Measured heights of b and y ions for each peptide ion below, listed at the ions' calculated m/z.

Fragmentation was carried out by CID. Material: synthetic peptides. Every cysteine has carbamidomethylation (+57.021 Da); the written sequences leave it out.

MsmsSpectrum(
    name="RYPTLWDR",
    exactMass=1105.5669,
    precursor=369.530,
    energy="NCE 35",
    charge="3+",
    m_z=[160.589,175.119,209.116,238.616,259.640,290.146,295.158,316.182,320.172,394.208,409.221,417.224,466.735,476.225,518.272,589.309,631.356,690.357,787.410],
    h=[9,93,15,462,72,163,185,232,42,34,140,19,47,999,245,95,210,3,1],
    annotation=["b2++","y1+","b3++","y3++","b4++","y2+","y4++","b5++","b2+","y6++","b6++","b3+","b7++","y3+","b4+","y4+","b5+","y5+","y6+"]
)

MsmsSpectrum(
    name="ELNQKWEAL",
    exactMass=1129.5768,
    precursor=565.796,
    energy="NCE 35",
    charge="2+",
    m_z=[203.139,243.134,307.169,332.182,357.177,387.711,400.208,444.732,464.730,485.235,500.248,518.261,613.330,646.356,774.414,799.410,888.457,928.452,999.489,1001.541],
    h=[469,200,3,106,52,17,13,442,147,130,999,219,74,506,170,115,362,625,260,13],
    annotation=["y2+","b2+","b5++","y3+","b3+","y6++","b6++","y7++","b7++","b4+","b8++","y4+","b5+","y5+","y6+","b6+","y7+","b7+","b8+","y8+"]
)

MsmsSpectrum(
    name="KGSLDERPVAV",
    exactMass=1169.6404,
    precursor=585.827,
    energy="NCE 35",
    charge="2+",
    m_z=[186.124,189.123,251.137,271.176,273.156,288.192,385.245,386.240,393.709,442.235,491.769,493.269,501.267,521.780,527.288,541.346,630.309,670.388,785.415,786.410,883.463,898.499,982.532,985.531,1042.553,1053.569],
    h=[36,17,2,1,14,2,75,51,9,13,202,8,454,6,295,146,42,999,293,236,1,105,18,192,733,29],
    annotation=["b2+","y2+","b5++","y5++","b3+","y3+","y4+","b4+","b7++","b8++","b9++","y9++","b5+","y10++","b10++","y5+","b6+","y6+","y7+","b7+","b8+","y8+","b9+","y9+","y10+","b10+"]
)

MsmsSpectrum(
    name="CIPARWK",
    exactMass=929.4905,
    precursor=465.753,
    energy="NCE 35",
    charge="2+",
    m_z=[147.113,274.122,280.669,329.195,333.192,371.175,385.737,392.700,442.212,489.293,560.330,598.313,657.383,770.467,784.392],
    h=[7,179,1,76,11,5,4,5,11,9,11,13,999,1,18],
    annotation=["y1+","b2+","y4++","y5++","y2+","b3+","y6++","b6++","b4+","y3+","y4+","b5+","y5+","y6+","b6+"]
)

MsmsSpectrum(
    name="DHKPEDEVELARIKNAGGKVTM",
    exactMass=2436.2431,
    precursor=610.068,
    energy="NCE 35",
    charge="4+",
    m_z=[191.098,203.099,251.106,253.093,268.149,284.456,302.501,304.145,317.479,332.178,340.195,350.174,360.493,361.659,381.188,389.200,392.229,398.188,415.908,426.180,453.247,473.900,475.714,478.241,478.269,496.617,509.789,511.595,529.640,535.291,540.236,554.293,572.654,587.840,592.308,592.312,610.996,623.358,632.296,654.001,654.010,663.349,679.900,686.361,710.347,722.310,729.060,729.722,744.422,763.405,774.746,777.392,793.956,830.936,851.353,858.477,905.487,915.991,923.476,950.421,980.498,980.512,1018.571,1029.038,1044.545,1079.464,1144.603,1174.672,1192.548,1532.770],
    h=[2,5,32,163,8,8,6,13,7,10,9,11,12,76,58,36,14,10,10,39,58,18,42,37,37,72,38,19,70,163,96,95,153,95,529,529,1,144,15,41,41,78,350,999,44,70,360,269,495,150,34,98,97,66,66,50,35,55,12,18,26,26,10,8,3,10,1,1,1,1],
    annotation=["b3++","b5+++","y2+","b2+","y5++","b7+++","y9+++","b5++","b8+++","y7++","y10+++","y3+","b9+++","b6++","b3+","y8++","y11+++","b10+++","y12+++","b7++","y9++","b12+++","b8++","b4+","y4+","y14+++","y10++","b13+++","y15+++","y5+","b9++","b14+++","y16+++","y11++","b15+++","y6+","y17+++","y12++","b11++","b18+++","y18+++","y7+","y13++","y19+++","b12++","b6+","y20+++","b20+++","y14++","b21+++","y21+++","y8+","y15++","b14++","b7+","y16++","y9+","y17++","b16++","b8+","b18++","y18++","y10+","y19++","b19++","b9+","b21++","y11+","b10+","b13+"]
)

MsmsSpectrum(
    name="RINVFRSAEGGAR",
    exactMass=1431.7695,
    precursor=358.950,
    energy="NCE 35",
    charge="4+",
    m_z=[123.582,152.092,175.119,180.603,192.621,242.156,245.124,246.156,262.829,268.475,270.192,280.643,291.840,303.178,315.519,315.690,317.498,324.159,350.521,360.199,377.540,384.235,388.535,393.740,396.548,402.210,420.227,426.230,437.256,472.775,475.744,483.304,489.242,525.278,537.296,560.279,565.807,582.299,594.318,630.372,647.311,873.505],
    h=[5,125,377,356,25,117,44,229,21,19,98,46,17,271,252,252,217,684,855,1,225,858,42,292,73,567,36,36,97,618,989,387,47,102,999,38,142,3,8,12,2,1],
    annotation=["y2++","y3++","y1+","y4++","b3++","b4++","y5++","y2+","b6+++","y8+++","b2+","y6++","b7+++","y3+","b8+++","b5++","y9+++","y7++","y10+++","y4+","b10+++","b3+","y11+++","b6++","b11+++","y8++","b12+++","y12+++","b7++","b8++","y9++","b4+","y5+","y10++","b9++","y6+","b10++","y11++","b11++","b5+","y7+","b7+"]
)

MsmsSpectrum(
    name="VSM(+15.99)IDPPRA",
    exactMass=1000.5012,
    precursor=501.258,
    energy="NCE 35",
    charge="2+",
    m_z=[187.108,220.634,246.156,278.148,334.143,343.209,408.208,440.262,447.227,451.724,456.734,555.289,562.254,659.307,668.373,756.360,815.408,902.440,912.461],
    h=[9,1,7,3,128,20,280,999,173,130,109,292,619,7,196,8,28,8,5],
    annotation=["b2+","y4++","y2+","y5++","b3+","y3+","y7++","y4+","b4+","y8++","b8++","y5+","b5+","b6+","y6+","b7+","y7+","y8+","b8+"]
)

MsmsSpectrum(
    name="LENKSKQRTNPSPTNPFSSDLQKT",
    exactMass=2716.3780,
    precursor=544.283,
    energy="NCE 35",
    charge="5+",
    m_z=[234.138,243.134,243.140,245.155,248.160,276.824,328.858,346.185,357.177,362.540,376.219,389.701,414.732,461.916,485.272,489.303,492.783,494.267,511.761,527.950,543.307,565.964,572.304,598.315,600.328,604.330,619.307,630.650,647.338,648.855,667.833,673.336,676.348,691.362,692.371,700.399,705.359,711.349,740.897,743.701,745.045,759.875,778.394,781.396,787.743,791.421,824.082,828.457,848.442,867.421,925.463,945.471,970.503,984.559,1022.515,1057.535,1073.548,1136.558,1235.620],
    h=[1,5,5,4,15,1,1,7,2,1,12,17,3,190,16,34,4,31,76,42,1,999,7,184,6,23,5,6,103,3,18,20,44,52,40,17,1,8,4,129,15,6,206,28,12,9,144,2,70,2,6,1,1,1,1,1,1,1,1],
    annotation=["b6+++","b2+","b4++","y4++","y2+","b7+++","b8+++","y6++","b3+","b9+++","y3+","y7++","b7++","b12+++","b4+","y4+","b8++","b13+++","y9++","b14+++","b9++","b15+++","b5+","b16+++","b10++","y5+","y11++","y17+++","b17+++","b11++","y12++","y18+++","b18+++","y6+","b12++","b6+","b19+++","y13++","b13++","b20+++","y20+++","y14++","y7+","b21+++","y21+++","b14++","b22+++","b7+","b15++","y16++","y8+","y17++","b17++","b8+","y9+","b19++","y19++","y10+","b22++"]
)

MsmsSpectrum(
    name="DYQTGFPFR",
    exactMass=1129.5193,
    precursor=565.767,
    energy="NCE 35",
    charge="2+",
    m_z=[175.119,279.098,322.187,407.156,419.240,426.722,508.204,508.253,566.309,623.330,712.294,724.378,809.346,852.436,956.415],
    h=[22,107,29,149,999,411,351,351,1,458,519,549,11,184,27],
    annotation=["y1+","b2+","y2+","b3+","y3+","y7++","b4+","y8++","y4+","y5+","b6+","y6+","b7+","y7+","b8+"]
)

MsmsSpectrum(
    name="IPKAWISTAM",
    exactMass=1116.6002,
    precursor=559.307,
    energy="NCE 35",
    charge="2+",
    m_z=[211.144,221.095,322.143,339.239,355.223,398.739,409.175,410.276,449.263,454.239,484.782,502.765,522.259,596.355,708.339,709.440,779.376,796.472,897.519,907.471,968.556,1004.523],
    h=[43,225,66,72,33,1,227,226,53,16,380,999,198,279,73,730,73,220,302,168,360,211],
    annotation=["b2+","y2+","y3+","b3+","b6++","b7++","y4+","b4+","b8++","y8++","b9++","y9++","y5+","b5+","y6+","b6+","y7+","b7+","b8+","y8+","b9+","y9+"]
)

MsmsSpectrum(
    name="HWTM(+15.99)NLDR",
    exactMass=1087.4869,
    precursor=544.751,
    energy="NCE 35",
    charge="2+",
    m_z=[175.119,259.140,290.146,324.146,332.658,343.639,383.182,403.230,425.193,457.695,476.221,517.273,572.229,664.308,686.271,765.356,799.356,914.383,951.435],
    h=[248,9,61,657,35,21,21,70,29,37,406,223,37,145,68,944,72,384,999],
    annotation=["y1+","y4++","y2+","b2+","y5++","b5++","y6++","y3+","b3+","b7++","y7++","y4+","b4+","y5+","b5+","y6+","b6+","b7+","y7+"]
)

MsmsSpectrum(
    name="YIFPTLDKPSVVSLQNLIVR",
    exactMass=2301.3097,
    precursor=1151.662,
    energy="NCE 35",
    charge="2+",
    m_z=[387.271,424.223,500.355,521.276,581.811,614.375,614.398,622.324,631.345,724.395,726.948,735.408,742.457,784.462,844.967,850.435,855.541,891.528,940.054,942.573,958.530,978.529,1013.588,1041.641,1064.606,1075.582,1227.742,1261.683,1324.795,1360.751,1452.890,1560.867,1567.917,1681.001,1688.926,1782.048,1802.969,1879.101,1916.053],
    h=[14,33,20,7,15,40,40,23,29,17,111,72,36,94,25,154,45,27,353,186,48,88,261,150,33,79,40,40,999,65,355,6,152,86,14,31,25,71,3],
    annotation=["y3+","b3+","y4+","b4+","b10++","y11++","y5+","b5+","b11++","b13++","y13++","b6+","y6+","y14++","b15++","b7+","y7+","y16++","y17++","y8+","b17++","b8+","y18++","y9+","b19++","b9+","y11+","b11+","y12+","b12+","y13+","b14+","y14+","y15+","b15+","y16+","b16+","y17+","b17+"]
)

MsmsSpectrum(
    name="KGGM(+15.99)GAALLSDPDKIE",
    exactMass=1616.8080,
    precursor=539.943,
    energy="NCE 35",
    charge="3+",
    m_z=[186.124,195.123,224.105,243.145,261.145,295.142,301.163,351.684,358.677,389.239,390.181,402.193,408.226,447.202,451.742,458.735,504.266,509.255,515.277,518.239,550.795,557.782,586.314,589.276,601.319,615.295,679.343,688.342,702.360,716.346,735.885,745.364,803.378,815.444,902.476,916.462,1017.503,1029.546,1100.583,1114.556,1229.583],
    h=[1,1,1,2,17,2,57,8,13,3,6,17,72,5,48,17,8,128,8,14,1,2,1,13,151,4,164,10,40,39,999,9,49,23,6,3,19,1,1,1,1],
    annotation=["b2+","y3++","b5++","b3+","y2+","b7++","y5++","b8++","y6++","y3+","b4+","y7++","b9++","b5+","b10++","y8++","y4+","b11++","y9++","b6+","y10++","b12++","y11++","b7+","y5+","b13++","b14++","y13++","b8+","y6+","b15++","y15++","y7+","b9+","b10+","y8+","b11+","y9+","y10+","b12+","b13+"]
)